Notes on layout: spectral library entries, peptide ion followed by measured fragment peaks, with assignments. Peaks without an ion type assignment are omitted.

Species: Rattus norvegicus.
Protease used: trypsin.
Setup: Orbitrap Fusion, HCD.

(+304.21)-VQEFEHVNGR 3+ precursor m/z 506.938
[120.081, 7476] "F immonium"
[158.092, 875] "y1-NH3"
[175.119, 2754] "y1"
[209.140, 1731] "int HV-CO"
[215.114, 704] "y2-NH3"
[232.140, 1218] "y2"
[237.134, 1470] "int HV"
[249.098, 1259] "int EH-H2O"
[249.123, 543] "int EF-CO"
[258.108, 535] "int QE"
[267.108, 1284] "int EH"
[277.118, 461] "int EF"
[291.659, 4172] "y5^2+"
[305.214, 3210] "cleaved tag"
[329.157, 1554] "y3-NH3"
[346.183, 5923] "y3"
[347.175, 637] "y6-H2O^2+"
[366.177, 552] "int EHV"
[376.288, 2480] "a1"
[404.283, 10000] "b1"
[414.177, 689] "int FEH"
[428.225, 527] "y4-NH3"
[445.251, 8223] "y4"
[504.346, 505] "a2"
[532.341, 5283] "b2"
[537.780, 512] "b6^2+"
[549.752, 490] "y9-NH3^2+"
[565.284, 903] "y5-NH3"
[582.310, 7046] "y5"
[633.388, 1616] "a3"
[661.383, 6719] "b3"
[693.342, 1058] "y6-H2O"
[711.353, 3423] "y6"
[780.457, 866] "a4"
[808.452, 1539] "b4"
[858.421, 2035] "y7"
[937.494, 2012] "b5"
[987.463, 1366] "y8"
[1098.499, 483] "y9-NH3"
[1115.521, 1633] "y9"
Est. probability: 0.99

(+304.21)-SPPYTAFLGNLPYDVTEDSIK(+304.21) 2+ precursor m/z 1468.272
[136.076, 594] "Y immonium"
[233.128, 657] "int PY-CO"
[261.123, 690] "int PY"
[285.155, 458] "int LGN"
[305.214, 3340] "cleaved tag"
[358.176, 1597] "int PPY"
[362.171, 394] "int PYT"
[364.251, 2383] "a1"
[376.150, 1882] "int PYD"
[392.246, 10000] "b1"
[451.319, 7310] "y1"
[459.223, 1820] "int PPYT"
[475.218, 406] "int PYDV"
[530.260, 1726] "int PPYTA"
[564.403, 1721] "y2"
[651.435, 4546] "y3"
[677.328, 1656] "int PPYTAF"
[721.420, 802] "a4"
[749.415, 1121] "b4"
[766.462, 1356] "y4"
[850.462, 923] "b5"
[895.505, 739] "y5"
[921.500, 1482] "b6"
[996.552, 1447] "y6"
[1068.567, 1371] "b7"
[1095.620, 853] "y7"
[1181.650, 424] "b8"
[1182.656, 430] "b8 13C"
[1210.647, 404] "y8"
[1352.717, 484] "b10"
[1470.763, 1160] "y10"
[1471.767, 1337] "y10 13C"
Est. probability: 0.90